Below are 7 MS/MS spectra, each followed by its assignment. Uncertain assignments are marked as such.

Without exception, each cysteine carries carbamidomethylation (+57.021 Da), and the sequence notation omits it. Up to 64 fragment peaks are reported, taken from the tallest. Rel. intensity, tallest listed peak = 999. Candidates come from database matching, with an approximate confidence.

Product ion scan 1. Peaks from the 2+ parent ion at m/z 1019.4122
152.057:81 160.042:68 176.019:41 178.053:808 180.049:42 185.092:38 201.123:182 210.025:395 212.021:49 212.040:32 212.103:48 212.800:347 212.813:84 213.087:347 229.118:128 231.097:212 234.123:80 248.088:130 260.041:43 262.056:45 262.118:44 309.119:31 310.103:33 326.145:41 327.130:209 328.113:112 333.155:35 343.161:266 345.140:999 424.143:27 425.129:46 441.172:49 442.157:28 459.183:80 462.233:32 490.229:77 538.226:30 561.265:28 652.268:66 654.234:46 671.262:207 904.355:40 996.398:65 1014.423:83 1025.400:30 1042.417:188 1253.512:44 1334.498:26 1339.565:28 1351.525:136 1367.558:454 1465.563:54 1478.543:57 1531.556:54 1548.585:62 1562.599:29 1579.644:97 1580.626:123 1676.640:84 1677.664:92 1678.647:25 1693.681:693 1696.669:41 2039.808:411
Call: unknown

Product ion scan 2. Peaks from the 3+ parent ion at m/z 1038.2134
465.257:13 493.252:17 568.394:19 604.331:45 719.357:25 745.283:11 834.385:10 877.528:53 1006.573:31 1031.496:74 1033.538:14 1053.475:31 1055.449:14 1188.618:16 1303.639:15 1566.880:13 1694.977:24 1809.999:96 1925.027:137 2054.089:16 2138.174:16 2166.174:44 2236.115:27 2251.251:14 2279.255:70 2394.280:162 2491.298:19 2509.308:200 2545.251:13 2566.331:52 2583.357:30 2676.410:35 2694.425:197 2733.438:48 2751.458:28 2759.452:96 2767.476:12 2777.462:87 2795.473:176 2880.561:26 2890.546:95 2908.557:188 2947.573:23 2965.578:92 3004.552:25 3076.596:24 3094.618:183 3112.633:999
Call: GILKRPPDEQRLYKDDQLLDDGKTLGE (99%)
Chemical formula: C135H222N38O46
Monoisotopic mass: 3111.6200 Da
Precursor error: -0.5 ppm
Marked peaks: y(6) (604.331); y(7) (719.357); y(8) (834.385); y(11) (1188.618); y(12) (1303.639); y(19) (2236.115); y(22) (2545.251); b(5) (568.394); b(8) (877.528); b(9) (1006.573); b(13) (1566.880); b(14) (1694.977); b(15) (1809.999); b(16) (1925.027); b(18) (2166.174); b(19) (2279.255); b(20) (2394.280); b(21) (2509.308); b(22) (2566.331); b(23) (2694.425); b(24) (2795.473); b(25) (2908.557); b(26) (2965.578); b(21)-H2O (2491.298); b(23)-H2O (2676.410); b(24)-H2O (2777.462); b(25)-H2O (2890.546); b(26)-H2O (2947.573); a(18) (2138.174); a(19) (2251.251); a(24) (2767.476); a(25) (2880.561); p (3112.633)

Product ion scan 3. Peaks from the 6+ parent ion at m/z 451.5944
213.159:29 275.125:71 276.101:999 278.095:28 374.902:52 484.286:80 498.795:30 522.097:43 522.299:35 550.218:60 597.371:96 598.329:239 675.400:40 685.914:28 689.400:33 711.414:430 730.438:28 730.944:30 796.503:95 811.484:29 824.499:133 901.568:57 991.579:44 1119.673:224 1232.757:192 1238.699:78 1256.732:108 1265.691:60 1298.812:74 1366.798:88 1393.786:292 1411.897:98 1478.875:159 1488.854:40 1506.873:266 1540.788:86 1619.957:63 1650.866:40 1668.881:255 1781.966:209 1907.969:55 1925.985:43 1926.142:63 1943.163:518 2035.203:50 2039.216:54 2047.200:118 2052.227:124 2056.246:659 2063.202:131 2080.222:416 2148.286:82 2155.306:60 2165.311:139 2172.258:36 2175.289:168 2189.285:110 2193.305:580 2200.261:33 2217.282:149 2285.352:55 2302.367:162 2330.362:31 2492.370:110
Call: VILRVDNIIKAAPRKRVPDHHPC (90%)
Chemical formula: C119H202N40O30S
Monoisotopic mass: 2703.5231 Da
Precursor error: -0.1 ppm
Marked peaks: y(2) (276.101); y(4) (550.218); y(13) (1540.788); y(14) (1668.881); y(15) (1781.966); y(21) (2492.370); b(2) (213.159); b(19) (2155.306); y(14)-H2O (1650.866); internal LRVD (484.286)

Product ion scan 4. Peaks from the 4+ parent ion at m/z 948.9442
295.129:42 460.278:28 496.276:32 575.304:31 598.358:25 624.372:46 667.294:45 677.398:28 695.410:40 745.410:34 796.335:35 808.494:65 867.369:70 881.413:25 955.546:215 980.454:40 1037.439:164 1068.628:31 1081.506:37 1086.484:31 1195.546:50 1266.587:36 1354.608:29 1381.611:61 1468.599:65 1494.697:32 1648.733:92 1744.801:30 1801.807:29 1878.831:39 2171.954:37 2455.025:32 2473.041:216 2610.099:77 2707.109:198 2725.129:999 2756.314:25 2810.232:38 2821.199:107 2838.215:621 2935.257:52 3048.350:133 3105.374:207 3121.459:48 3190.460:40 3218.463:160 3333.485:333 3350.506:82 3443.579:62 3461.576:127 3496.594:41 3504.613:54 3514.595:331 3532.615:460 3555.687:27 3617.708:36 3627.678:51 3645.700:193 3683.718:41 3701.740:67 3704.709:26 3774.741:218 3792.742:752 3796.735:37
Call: GRCGGRMFDCRDVAFTVGEGEDHDIPIGIDKALE (90%)
Chemical formula: C159H250N48O54S3
Monoisotopic mass: 3791.7454 Da
Precursor error: +0.6 ppm
Marked peaks: y(4) (460.278); y(5) (575.304); y(7) (745.410); y(9) (955.546); y(10) (1068.628); y(25) (2756.314); b(9) (1037.439); b(12) (1468.599); b(19) (2171.954); b(19)²⁺ (1086.484); b(22) (2473.041); b(23) (2610.099); b(24) (2725.129); b(25) (2838.215); b(26) (2935.257); b(27) (3048.350); b(28) (3105.374); b(29) (3218.463); b(30) (3333.485); b(31) (3461.576); b(32) (3532.615); b(33) (3645.700); b(22)-H2O (2455.025); b(24)-H2O (2707.109); b(25)-NH3 (2821.199); b(31)-H2O (3443.579); b(32)-H2O (3514.595); b(33)-H2O (3627.678); a(25) (2810.232); a(29) (3190.460); a(32) (3504.613); a(33) (3617.708); p (3792.742); internal PIGID (496.276); internal PIGIDK (624.372)

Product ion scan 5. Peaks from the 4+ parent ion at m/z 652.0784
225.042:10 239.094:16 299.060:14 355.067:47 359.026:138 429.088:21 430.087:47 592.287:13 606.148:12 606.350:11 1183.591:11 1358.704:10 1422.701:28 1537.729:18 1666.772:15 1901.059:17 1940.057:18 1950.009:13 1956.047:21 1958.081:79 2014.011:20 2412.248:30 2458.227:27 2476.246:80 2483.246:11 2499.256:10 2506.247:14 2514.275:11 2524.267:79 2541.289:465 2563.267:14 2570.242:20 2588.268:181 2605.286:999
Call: SLRDKIPEEDRRKM[+15.9949]QDKCRE (90%)
Chemical formula: C104H181N37O37S2
Monoisotopic mass: 2604.2861 Da
Precursor error: -0.6 ppm
Marked peaks: y(4) (592.287); y(10) (1422.701); y(11) (1537.729); y(12) (1666.772); b(10) (1183.591); b(16) (2014.011); b(19) (2458.227); y(10)-CH4SO (1358.704); b(16)-CH4SO (1950.009); p (2605.286)

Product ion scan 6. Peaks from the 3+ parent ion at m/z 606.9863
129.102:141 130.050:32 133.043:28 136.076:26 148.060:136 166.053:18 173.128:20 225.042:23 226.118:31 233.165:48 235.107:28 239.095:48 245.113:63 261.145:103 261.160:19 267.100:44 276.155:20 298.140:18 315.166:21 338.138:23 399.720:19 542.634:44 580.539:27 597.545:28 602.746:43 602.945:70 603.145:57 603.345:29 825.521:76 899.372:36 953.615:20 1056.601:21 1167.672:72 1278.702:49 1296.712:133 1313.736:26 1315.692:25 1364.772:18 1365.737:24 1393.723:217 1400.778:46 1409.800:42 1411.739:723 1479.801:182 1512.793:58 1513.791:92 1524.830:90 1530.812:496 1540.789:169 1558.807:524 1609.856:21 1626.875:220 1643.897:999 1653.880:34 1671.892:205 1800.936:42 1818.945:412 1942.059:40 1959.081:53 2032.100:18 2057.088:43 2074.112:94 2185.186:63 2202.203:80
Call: KDRQNRLGAKEDFLE (90%)
Chemical formula: C77H127N25O26
Monoisotopic mass: 1817.9384 Da
Precursor error: -0.7 ppm
Marked peaks: y(1) (148.060); y(2) (261.145); b(6)²⁺ (399.720); b(10) (1167.672); b(11) (1296.712); b(12) (1411.739); b(13) (1558.807); b(14) (1671.892); y(1)-H2O (130.050); b(2)-H2O (226.118); b(11)-H2O (1278.702); b(12)-H2O (1393.723); b(13)-H2O (1540.789); b(14)-H2O (1653.880); a(13) (1530.812); a(14) (1643.897); p (1818.945)

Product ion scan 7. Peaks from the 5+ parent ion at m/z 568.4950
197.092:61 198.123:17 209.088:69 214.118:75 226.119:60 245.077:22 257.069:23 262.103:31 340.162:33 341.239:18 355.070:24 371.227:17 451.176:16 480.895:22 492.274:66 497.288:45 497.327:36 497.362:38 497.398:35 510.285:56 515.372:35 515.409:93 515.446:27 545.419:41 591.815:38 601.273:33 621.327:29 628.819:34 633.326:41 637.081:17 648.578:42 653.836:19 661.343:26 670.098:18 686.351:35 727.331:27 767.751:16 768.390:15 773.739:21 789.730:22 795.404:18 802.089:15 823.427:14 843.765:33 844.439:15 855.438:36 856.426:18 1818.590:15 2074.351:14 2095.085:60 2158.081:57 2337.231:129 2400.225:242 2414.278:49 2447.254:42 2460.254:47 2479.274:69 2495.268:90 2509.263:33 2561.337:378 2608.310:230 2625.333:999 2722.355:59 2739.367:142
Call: VNPQNKAARLQISM[+15.9949]CQKKAKEHNE (90%)
Chemical formula: C117H200N40O38S2
Monoisotopic mass: 2837.4389 Da
Precursor error: -0.1 ppm
Marked peaks: y(2) (262.103); y(6) (727.331); y(7) (855.438); y(8)²⁺ (492.274); y(18) (2158.081); y(20) (2400.225); y(22) (2625.333); y(23) (2739.367); b(2) (214.118); y(2)-NH3 (245.077); y(22)-CH4SO (2561.337); y(22)-NH3 (2608.310); y(23)-NH3 (2722.355); b(2)-NH3 (197.092); b(18)-NH3 (2095.085); internal PQ-CO (198.123); internal PQ (226.119); internal NPQ (340.162)

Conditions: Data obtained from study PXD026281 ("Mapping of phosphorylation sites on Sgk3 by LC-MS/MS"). The biological source of the sample is Homo sapiens. The study maps phosphorylation sites on recombinant human Sgk3 kinase purified from two expression hosts, insect Sf9 cells and human HEK 293T cells, to check stimulation loop, turn motif and hydrophobic motif phosphorylation. Each purified protein was digested with GluC and analysed by LC-MS/MS. Proteolytic enzyme: Glu-C. Mass spectrometer used: Q Exactive. The software merged each recognised isotope cluster into one peak at charge 1.